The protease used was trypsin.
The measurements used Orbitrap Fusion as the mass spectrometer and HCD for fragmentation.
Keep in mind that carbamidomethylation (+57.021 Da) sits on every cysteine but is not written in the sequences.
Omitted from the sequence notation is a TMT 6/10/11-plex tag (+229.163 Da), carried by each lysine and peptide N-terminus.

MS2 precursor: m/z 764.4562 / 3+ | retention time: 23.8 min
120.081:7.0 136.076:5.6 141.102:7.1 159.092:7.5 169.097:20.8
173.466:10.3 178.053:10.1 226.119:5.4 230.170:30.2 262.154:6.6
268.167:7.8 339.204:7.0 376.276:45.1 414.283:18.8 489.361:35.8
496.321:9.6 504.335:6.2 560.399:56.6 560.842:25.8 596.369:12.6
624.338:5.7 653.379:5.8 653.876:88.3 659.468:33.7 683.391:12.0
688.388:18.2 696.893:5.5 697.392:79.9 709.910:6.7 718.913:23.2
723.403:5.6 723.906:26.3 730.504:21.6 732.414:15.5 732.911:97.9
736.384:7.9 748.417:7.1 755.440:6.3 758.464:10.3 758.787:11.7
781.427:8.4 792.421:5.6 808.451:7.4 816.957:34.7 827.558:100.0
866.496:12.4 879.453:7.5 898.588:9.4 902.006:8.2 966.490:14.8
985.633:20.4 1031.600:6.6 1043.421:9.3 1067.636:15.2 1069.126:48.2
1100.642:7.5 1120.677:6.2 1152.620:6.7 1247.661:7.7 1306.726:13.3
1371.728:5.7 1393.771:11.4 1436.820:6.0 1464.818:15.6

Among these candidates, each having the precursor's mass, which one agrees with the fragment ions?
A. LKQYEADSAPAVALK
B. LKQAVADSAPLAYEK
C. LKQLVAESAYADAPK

Answer: A (LKQYEADSAPAVALK). Tally of matched b and y ions: 25 for A, 3 for B and 2 for C.

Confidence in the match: confident
What each peak is: 827.558 [y6]; 732.911 [b9++]; 653.876 [b7++]; 697.392 [b8++]; 560.399 [y3]; 376.276 [y1]; 489.361 [y2]; 816.957 [b11++]; 659.468 [y4]; 230.170 [whole tag]; 723.906 [b9-H2O++]; 560.842 [b5++]; 730.504 [y5]; 169.097 [int(AP)]; 985.633 [y8]; 414.283 [y6++]; 688.388 [b8-H2O++]; 1464.818 [b9]; 732.414 [y12++]; 1306.726 [b7]; 596.369 [b6++]; 866.496 [b12++]; 758.787 [p-NH3+++]; 1393.771 [b8]; 758.464 [p-H2O+++]; 496.321 [b4++]; 898.588 [y7]; 781.427 [b10++]; 902.006 [b13++]; 268.167 [int(PAV)]; 1100.642 [y9]; 808.451 [b11-NH3++]; 141.102 [int(AP-CO)]; 339.204 [int(APAV)]; 1120.677 [b5]; 1436.820 [a9]; 723.403 [y12-H2O++]; 136.076 [imm Y]